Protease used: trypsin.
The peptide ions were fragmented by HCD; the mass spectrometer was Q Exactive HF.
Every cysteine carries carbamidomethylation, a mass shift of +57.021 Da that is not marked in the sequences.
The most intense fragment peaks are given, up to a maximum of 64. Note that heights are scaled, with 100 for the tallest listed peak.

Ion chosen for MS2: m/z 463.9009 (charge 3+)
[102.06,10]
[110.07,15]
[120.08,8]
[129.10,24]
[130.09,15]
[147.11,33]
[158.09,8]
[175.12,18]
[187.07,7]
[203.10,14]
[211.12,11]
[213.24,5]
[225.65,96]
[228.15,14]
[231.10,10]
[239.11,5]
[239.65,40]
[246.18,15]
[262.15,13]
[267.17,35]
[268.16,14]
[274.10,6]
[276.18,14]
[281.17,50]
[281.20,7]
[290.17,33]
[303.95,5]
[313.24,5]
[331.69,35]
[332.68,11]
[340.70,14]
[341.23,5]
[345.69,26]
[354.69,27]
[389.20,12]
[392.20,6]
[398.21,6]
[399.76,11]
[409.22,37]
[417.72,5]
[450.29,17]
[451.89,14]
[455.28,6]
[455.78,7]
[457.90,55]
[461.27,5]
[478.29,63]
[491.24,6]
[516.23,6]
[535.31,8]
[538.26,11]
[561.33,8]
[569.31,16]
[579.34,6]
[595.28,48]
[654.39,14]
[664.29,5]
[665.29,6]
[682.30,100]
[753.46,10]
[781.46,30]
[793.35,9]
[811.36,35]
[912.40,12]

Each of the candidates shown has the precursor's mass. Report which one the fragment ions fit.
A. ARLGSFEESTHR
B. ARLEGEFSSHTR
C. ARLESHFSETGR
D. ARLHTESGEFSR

ARLHTESGEFSR, option D. Totals of matched b and y ions: 3 for A, 3 for B, 3 for C and 16 for D.

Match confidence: 99%
Interpreted peaks: Imm-E (102.06), Imm-H (110.07), Imm-F (120.08), y1-NH3 (158.09), y1 (175.12), internal GE (187.07), internal TE-CO (203.10), b2-NH3 (211.12), b2 (228.15), internal TE (231.10), internal HT (239.11), b4^2 (239.65), y2 (262.15), internal ESG (274.10), b5-H2O^2 (281.17), b5^2 (290.17), a3 (313.24), b3 (341.23), b6-H2O^2 (345.69), b6^2 (354.69), b7-H2O^2 (389.20), b7^2 (398.21), y3 (409.22), b8-H2O^2 (417.72), a4 (450.29), parent-H2O^3 (457.90), b4-NH3 (461.27), b4 (478.29), b9^2 (491.24), y9-H2O^2 (516.23), y4 (538.26), b5-H2O (561.33), b5 (579.34), y5 (595.28), y6-NH3 (665.29), y7-H2O (793.35), y7 (811.36), y8 (912.40)